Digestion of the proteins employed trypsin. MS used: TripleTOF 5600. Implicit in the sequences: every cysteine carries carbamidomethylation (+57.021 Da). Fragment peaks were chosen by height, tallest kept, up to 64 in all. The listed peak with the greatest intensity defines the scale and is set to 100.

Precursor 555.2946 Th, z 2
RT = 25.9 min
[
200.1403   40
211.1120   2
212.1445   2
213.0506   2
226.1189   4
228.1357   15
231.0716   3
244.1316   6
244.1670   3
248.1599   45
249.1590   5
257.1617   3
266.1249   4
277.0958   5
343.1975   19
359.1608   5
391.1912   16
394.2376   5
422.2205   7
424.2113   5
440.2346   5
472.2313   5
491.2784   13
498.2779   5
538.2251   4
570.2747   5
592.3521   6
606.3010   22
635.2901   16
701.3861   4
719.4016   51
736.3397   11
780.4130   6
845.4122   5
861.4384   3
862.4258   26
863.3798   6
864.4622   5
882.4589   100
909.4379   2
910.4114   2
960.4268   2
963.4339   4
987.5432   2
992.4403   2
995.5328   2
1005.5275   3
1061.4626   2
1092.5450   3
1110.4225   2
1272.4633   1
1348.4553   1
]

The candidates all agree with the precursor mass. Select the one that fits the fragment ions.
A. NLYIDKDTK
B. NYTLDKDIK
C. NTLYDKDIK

The answer is NLYIDKDTK, option A. Ion types: b and y; matched: 10 for A, 2 for B and 2 for C.

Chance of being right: 0.99
What each peak is: 248.1599 -> y(2) | 491.2784 -> y(4) | 606.3010 -> y(5) | 719.4016 -> y(6) | 882.4589 -> y(7) | 995.5328 -> y(8) | 498.2779 -> y(8)++ | 228.1357 -> b(2) | 391.1912 -> b(3) | 862.4258 -> b(7) | 701.3861 -> y(6)-H2O | 864.4622 -> y(7)-H2O | 845.4122 -> b(7)-NH3 | 200.1403 -> a(2)